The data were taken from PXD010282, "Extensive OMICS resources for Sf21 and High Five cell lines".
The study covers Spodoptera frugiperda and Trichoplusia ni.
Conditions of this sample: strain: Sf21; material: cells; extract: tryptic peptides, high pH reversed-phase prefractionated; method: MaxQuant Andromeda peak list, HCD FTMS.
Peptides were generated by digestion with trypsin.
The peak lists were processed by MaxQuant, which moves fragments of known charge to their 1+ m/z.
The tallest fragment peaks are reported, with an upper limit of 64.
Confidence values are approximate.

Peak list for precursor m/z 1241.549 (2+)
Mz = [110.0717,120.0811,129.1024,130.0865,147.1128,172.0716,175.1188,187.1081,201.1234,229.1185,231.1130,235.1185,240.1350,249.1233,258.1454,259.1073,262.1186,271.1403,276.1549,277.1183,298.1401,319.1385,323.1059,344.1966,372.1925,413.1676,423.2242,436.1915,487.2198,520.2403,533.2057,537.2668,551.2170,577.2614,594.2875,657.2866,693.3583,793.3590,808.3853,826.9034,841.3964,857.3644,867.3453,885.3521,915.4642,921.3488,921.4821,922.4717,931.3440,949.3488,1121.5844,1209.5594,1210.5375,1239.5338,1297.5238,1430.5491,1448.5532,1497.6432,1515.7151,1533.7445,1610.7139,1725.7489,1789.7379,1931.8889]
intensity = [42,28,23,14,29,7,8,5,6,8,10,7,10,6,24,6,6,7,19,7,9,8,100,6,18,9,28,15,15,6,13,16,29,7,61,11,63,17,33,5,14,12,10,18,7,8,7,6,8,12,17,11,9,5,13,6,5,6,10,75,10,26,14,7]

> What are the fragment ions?
147.1128 y1 | 276.1549 y2 | 423.2242 y3 | 537.2668 y4 | 594.2875 y5 | 693.3583 y6 | 808.3853 y7 | 1121.5844 y10 | 1533.7445 y14 | 1931.8889 y17 | 323.1059 b2 | 436.1915 b3 | 551.2170 b4 | 949.3488 b7 | 1448.5532 b12 | 1789.7379 b15 | 129.1024 y1-H2O | 130.0865 y1-NH3 | 258.1454 y2-H2O | 520.2403 y4-NH3 | 577.2614 y5-NH3 | 826.9034 y15-H2O^2+ | 259.1073 b2-CH4SO | 372.1925 b3-CH4SO | 487.2198 b4-CH4SO | 533.2057 b4-H2O | 885.3521 b7-CH4SO | 931.3440 b7-H2O | 1297.5238 b11-CH4SO | 1430.5491 b12-H2O | 1610.7139 b14-CH4SO | 1725.7489 b15-CH4SO | 172.0716 int(GN) | 201.1234 int(SI) | 229.1185 int(ID) | 235.1185 int(HP) | 249.1233 int(FE-CO) | 262.1186 int(NF) | 271.1403 int(VGN) | 277.1183 int(FE) | 298.1401 int(PAE) | 319.1385 int(GNF) | 413.1676 int(PAED) | 110.0717 Imm-H | 120.0811 Imm-F

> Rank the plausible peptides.
(fo)-FM(ox)IDC(cam)THPAEDSILDVGNFEK - probable, 85% or none of these - outside chance, 15%

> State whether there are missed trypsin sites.
Count: 0.